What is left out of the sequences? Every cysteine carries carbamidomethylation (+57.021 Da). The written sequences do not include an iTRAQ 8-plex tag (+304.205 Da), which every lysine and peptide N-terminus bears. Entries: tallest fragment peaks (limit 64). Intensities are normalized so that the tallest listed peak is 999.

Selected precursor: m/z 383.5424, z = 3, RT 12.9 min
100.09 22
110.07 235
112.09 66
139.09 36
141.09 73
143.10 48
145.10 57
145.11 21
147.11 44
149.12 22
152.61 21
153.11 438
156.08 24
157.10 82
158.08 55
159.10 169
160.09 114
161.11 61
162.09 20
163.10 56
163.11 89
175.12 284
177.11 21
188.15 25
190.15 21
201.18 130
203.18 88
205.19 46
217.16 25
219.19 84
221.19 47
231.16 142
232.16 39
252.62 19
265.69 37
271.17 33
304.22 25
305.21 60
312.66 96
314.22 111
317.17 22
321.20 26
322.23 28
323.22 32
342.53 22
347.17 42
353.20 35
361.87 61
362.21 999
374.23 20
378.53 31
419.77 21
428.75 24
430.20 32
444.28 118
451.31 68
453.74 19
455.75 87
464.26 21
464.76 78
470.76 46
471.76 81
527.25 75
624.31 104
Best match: RPPM[Oxidation]GDR
How sure: 0.90
Close rivals: nothing close
Formula: C40[13C]7H81N16[15N]O14S
Theoretical neutral mass: 1147.6075 Da
Error: -1.8 ppm
Explained intensity: 34%
Bonds covered: 3 of 6
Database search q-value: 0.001
Protein: Putative RNA-binding protein 4 isoform X2 (C7M84_002401, A0A3R7MK72)
Location: 209-215
Neutral mass: 1147.605 Da
Assignments:
100.09 22 ?
110.07 235 ?
112.09 66 imm(R-NH3)
139.09 36 ?
141.09 73 ?
143.10 48 ?
145.10 57 ?
145.11 21 ?
147.11 44 ?
149.12 22 ?
152.61 21 ?
153.11 438 ?
156.08 24 ?
157.10 82 ?
158.08 55 ?
159.10 169 ?
160.09 114 ?
161.11 61 ?
162.09 20 ?
163.10 56 ?
163.11 89 ?
175.12 284 y1
177.11 21 ?
188.15 25 ?
190.15 21 ?
201.18 130 ?
203.18 88 ?
205.19 46 ?
217.16 25 ?
219.19 84 ?
221.19 47 ?
231.16 142 b1++
232.16 39 ?
252.62 19 ?
265.69 37 ?
271.17 33 b2-NH3++
304.22 25 ?
305.21 60 ?
312.66 96 ?
314.22 111 ?
317.17 22 ?
321.20 26 ?
322.23 28 ?
323.22 32 ?
342.53 22 ?
347.17 42 y3
353.20 35 ?
361.87 61 ?
362.21 999 parent-CH4SO+++
374.23 20 ?
378.53 31 ?
419.77 21 ?
428.75 24 ?
430.20 32 y4-CH4SO
444.28 118 ?
451.31 68 ?
453.74 19 ?
455.75 87 ?
464.26 21 ?
464.76 78 ?
470.76 46 ?
471.76 81 ?
527.25 75 y5-CH4SO
624.31 104 y6-CH4SO

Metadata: The sample derives from Penaeus vannamei. Sample conditions: material: hepatopancreas; treatment: white spot syndrome virus infection; time: 12 h post infection. Peptides were produced with trypsin as the protease. Mass spectrometer: Q Exactive HF.